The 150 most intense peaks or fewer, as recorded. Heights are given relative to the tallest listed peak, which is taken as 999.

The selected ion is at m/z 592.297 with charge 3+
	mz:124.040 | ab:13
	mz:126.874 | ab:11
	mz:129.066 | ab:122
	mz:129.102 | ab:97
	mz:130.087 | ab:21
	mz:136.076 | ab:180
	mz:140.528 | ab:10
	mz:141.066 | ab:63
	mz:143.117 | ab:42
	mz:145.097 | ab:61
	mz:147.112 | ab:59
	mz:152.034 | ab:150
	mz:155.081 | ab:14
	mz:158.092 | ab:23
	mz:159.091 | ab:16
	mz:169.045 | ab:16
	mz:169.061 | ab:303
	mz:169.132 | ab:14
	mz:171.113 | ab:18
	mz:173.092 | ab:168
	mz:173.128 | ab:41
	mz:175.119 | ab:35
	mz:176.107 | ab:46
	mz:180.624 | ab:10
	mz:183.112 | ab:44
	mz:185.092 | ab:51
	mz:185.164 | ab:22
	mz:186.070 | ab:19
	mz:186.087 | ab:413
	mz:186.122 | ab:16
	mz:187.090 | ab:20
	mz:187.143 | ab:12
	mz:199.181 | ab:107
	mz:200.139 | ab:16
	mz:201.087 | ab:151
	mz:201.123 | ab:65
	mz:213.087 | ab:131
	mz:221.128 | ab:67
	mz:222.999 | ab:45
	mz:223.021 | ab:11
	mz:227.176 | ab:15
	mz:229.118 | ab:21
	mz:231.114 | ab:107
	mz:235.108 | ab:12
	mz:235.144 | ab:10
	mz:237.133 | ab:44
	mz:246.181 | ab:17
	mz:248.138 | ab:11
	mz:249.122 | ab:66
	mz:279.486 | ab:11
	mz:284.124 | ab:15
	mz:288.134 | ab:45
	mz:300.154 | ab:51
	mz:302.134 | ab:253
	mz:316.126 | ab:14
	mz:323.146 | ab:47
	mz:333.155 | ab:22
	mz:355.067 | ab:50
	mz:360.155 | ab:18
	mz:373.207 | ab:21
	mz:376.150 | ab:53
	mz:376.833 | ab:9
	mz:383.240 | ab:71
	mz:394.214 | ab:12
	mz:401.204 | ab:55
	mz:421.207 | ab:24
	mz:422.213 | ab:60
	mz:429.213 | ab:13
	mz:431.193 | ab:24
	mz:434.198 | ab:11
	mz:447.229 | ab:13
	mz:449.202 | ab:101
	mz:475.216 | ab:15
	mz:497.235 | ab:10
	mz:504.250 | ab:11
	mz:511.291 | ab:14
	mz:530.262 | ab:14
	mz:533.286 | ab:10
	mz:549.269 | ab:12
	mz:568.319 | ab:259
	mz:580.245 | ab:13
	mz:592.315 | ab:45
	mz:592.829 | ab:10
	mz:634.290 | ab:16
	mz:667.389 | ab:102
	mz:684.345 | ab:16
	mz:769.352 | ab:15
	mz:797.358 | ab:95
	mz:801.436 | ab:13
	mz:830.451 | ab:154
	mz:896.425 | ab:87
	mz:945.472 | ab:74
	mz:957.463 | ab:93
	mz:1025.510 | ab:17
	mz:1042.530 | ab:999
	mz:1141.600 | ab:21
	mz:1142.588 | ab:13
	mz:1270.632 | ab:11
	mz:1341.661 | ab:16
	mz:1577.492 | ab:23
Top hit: GQFTAEVPDYVGQHVK [0.99]
Elemental formula: C80H119N21O25 | Monoisotopic mass: 1773.8686 Da | Backbone bonds with an ion: 14 of 15 | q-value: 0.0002 | Neutral mass: 1773.869 Da
Peak labels:
129.102  y1-H2O
130.087  y1-NH3
136.076  immonium Y
145.097  int. TA-CO
147.112  y1
155.081  int. TA-H2O
158.092  a2
169.061  b2-NH3
173.092  int. TA
185.092  int. PD-CO
186.087  b2
187.090  b2 isotope
201.087  int. AE
201.123  int. EV-CO
213.087  int. PD
221.128  int. FT-CO
229.118  int. EV
231.114  int. FT-H2O
237.133  int. HV
246.181  y2
249.122  int. FT
284.124  int. TAE-H2O
300.154  int. AEV
302.134  int. TAE
316.126  b3-NH3
323.146  int. GQH
333.155  b3
376.150  int. PDY
383.240  y3
401.204  int. TAEV
422.213  int. VGQH
434.198  b4
449.202  int. FTAE
475.216  int. VPDY
511.291  y4
568.319  y5
634.290  b6
667.389  y6
830.451  y7
945.472  y8
1025.510  y9-NH3
1042.530  y9
1141.600  y10
1270.632  y11
1341.661  y12

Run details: The sample material stems from Verticillium dahliae JR2. Experimental condition: strain: JR2; material: mycelium; medium: simulated xylem medium; time: 2 days; extract: GFP pull-down eluate. Digest: trypsin. Data acquired on Q Exactive HF. Note that fragments of known charge are reported as if singly charged.